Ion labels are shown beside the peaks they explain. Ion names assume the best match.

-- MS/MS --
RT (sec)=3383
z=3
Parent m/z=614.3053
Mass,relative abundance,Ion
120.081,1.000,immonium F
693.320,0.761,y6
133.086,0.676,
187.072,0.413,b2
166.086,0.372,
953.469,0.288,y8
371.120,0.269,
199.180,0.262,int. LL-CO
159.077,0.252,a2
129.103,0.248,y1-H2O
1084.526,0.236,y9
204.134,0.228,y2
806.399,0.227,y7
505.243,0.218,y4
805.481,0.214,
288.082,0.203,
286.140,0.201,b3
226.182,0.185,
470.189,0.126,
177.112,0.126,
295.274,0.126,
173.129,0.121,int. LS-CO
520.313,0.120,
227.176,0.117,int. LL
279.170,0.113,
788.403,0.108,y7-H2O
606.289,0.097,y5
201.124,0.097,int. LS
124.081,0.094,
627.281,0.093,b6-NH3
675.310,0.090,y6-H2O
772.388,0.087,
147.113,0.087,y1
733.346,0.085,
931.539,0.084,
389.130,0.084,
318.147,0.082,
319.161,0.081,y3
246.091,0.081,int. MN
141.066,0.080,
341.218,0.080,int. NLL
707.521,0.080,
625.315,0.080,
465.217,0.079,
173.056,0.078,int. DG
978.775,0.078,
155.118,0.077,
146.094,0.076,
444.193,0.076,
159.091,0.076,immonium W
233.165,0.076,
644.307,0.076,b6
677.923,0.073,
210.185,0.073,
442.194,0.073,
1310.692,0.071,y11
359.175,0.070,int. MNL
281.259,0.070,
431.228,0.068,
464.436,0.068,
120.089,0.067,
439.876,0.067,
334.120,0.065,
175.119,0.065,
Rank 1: GEVMNLLMFLSTWDGK
How sure: very high, 99%
Alternative assignments: none found
Modified residues: none; Elemental formula: C83H129N19O24S2; Mass error: +2.2 ppm; Matched intensity: 56%; Source protein: DNA-directed RNA polymerase II subunit RPB1 (POLR2A, P24928); Residues: 558-573; Protein's organism: Homo sapiens; Precursor neutral mass: 1839.894 Da; Order not fixed by the main ion series: G1-E2, M4-N5

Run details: Species: Homo sapiens. Proteolytic enzyme: trypsin. Frag. method: HCD.